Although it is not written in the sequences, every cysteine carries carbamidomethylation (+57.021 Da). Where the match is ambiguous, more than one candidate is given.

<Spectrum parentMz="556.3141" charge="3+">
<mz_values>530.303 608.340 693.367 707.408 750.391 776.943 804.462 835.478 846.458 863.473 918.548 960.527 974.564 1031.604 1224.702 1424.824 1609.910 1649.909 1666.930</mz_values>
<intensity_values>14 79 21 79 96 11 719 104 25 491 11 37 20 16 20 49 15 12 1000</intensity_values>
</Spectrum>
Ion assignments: [(608.340, "y5"), (707.408, "y6"), (804.462, "y7"), (974.564, "y9"), (1224.702, "y11"), (1424.824, "y12"), (776.943, "y13^2"), (1609.910, "y14"), (693.367, "b6"), (750.391, "b7"), (863.473, "b8"), (960.527, "b9"), (530.303, "b10^2"), (835.478, "a8"), (1666.930, "precursor")]
Leading candidate: GGQK[Lactyl]HLGLPVFNTVK
Probability correct: 0.75
Competing matches: other (0.25)
Neutral mass: 1665.920 Da

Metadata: The specimen is from Mus musculus. Sample conditions: material: kidney. The proteins were cleaved with trypsin. Source instrument: timsTOF Pro. Charge deconvolution was applied to those fragments whose charge was readable.